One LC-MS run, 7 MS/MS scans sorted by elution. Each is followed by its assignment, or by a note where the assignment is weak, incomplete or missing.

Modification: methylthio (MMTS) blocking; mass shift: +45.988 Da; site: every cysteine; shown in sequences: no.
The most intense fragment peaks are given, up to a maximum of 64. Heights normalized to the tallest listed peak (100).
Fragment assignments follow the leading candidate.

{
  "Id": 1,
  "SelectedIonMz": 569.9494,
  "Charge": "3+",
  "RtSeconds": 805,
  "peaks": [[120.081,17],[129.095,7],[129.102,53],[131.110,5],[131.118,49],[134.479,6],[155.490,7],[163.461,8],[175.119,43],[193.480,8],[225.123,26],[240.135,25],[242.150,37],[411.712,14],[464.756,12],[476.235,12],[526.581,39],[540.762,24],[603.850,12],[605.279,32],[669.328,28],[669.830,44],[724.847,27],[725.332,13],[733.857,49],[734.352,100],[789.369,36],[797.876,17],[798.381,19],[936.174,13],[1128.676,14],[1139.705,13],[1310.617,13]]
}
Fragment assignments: no assignments
Leading candidate: no confident match
Precursor neutral mass: 1706.826 Da

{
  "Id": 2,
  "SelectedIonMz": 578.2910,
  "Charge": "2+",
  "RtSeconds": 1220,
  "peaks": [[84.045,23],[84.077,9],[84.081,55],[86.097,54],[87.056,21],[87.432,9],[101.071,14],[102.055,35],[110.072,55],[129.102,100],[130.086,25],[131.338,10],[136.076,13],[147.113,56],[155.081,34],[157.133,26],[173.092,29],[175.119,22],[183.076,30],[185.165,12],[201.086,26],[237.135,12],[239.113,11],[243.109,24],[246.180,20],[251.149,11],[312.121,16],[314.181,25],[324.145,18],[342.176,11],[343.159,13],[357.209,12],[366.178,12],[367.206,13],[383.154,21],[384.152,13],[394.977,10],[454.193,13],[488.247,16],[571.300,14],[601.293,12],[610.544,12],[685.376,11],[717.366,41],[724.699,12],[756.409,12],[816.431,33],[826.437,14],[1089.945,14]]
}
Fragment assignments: no assignments
Leading candidate: unidentified
Precursor neutral mass: 1154.567 Da

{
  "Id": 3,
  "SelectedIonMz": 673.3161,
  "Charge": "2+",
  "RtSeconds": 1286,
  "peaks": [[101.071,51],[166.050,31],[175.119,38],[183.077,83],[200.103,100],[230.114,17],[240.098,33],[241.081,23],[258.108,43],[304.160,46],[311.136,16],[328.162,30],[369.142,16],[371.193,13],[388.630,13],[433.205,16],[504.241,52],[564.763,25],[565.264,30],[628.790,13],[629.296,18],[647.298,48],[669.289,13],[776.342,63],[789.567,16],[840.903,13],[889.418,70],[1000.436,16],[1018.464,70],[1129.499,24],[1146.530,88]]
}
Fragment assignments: no assignments
Leading candidate: not identified
Precursor neutral mass: 1344.618 Da

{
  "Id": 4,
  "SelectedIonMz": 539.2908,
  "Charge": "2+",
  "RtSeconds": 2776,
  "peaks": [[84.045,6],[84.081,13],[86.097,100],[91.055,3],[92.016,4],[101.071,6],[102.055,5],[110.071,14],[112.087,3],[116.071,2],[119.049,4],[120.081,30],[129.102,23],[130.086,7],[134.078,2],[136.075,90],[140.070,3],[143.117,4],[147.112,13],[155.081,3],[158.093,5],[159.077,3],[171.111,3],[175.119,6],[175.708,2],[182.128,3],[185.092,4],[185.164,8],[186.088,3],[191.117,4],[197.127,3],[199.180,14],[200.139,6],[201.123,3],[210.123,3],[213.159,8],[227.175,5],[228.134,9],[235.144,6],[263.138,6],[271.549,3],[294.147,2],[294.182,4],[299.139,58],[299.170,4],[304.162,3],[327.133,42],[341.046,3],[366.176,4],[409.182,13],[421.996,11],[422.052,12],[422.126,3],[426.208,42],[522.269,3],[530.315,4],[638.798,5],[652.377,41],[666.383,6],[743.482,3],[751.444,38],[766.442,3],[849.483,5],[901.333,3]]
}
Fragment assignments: no assignments
Leading candidate: unassigned
Precursor neutral mass: 1076.567 Da

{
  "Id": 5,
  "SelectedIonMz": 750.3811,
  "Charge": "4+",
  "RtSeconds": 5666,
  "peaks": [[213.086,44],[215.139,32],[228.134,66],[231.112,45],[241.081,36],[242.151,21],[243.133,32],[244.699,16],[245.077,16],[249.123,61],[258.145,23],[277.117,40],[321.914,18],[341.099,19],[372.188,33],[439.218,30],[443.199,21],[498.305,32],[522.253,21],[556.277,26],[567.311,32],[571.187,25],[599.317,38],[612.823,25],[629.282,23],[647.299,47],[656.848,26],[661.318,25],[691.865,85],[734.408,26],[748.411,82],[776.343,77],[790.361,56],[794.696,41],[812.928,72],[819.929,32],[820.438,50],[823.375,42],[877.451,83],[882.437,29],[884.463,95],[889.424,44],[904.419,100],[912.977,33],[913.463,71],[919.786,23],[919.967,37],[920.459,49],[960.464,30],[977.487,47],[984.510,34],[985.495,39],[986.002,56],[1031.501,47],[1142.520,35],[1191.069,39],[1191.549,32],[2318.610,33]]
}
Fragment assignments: no assignments
Leading candidate: no confident match
Precursor neutral mass: 2997.495 Da

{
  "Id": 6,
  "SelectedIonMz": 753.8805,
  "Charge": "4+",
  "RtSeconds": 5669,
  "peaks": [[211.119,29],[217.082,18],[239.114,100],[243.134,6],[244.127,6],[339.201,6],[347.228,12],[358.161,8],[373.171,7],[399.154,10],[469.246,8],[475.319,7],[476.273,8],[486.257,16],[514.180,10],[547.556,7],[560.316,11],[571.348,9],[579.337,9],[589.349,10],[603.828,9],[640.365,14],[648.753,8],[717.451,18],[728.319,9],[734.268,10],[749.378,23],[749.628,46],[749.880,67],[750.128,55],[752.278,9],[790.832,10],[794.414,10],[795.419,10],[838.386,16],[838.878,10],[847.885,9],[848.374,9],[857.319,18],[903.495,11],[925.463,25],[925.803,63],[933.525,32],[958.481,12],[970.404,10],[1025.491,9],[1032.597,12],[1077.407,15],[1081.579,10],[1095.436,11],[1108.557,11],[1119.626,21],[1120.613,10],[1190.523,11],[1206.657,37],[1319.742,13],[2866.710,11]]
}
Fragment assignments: no assignments
Leading candidate: not identified
Precursor neutral mass: 3011.493 Da

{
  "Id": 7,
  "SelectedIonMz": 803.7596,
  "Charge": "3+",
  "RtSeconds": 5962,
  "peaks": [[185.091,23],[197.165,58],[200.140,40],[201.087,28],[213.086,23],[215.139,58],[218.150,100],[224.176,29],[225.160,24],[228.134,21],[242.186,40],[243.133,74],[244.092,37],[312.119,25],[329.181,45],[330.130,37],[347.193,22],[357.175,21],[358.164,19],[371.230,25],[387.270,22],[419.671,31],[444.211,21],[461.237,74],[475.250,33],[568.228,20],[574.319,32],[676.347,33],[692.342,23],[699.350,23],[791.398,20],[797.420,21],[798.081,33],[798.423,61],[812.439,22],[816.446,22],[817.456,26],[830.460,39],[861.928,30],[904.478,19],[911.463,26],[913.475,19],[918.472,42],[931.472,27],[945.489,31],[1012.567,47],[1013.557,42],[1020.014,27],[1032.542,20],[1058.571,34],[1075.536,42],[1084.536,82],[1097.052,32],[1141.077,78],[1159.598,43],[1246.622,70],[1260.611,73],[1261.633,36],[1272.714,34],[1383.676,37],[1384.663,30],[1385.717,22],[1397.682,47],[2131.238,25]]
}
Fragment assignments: no assignments
Leading candidate: no peptide assigned
Precursor neutral mass: 2408.257 Da

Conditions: organism=Diaphorina citri. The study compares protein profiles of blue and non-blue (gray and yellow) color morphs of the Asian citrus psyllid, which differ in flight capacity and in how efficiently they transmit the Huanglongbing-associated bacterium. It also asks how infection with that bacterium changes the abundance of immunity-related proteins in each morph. Protein cleavage by trypsin. Spectra were acquired on Q Exactive.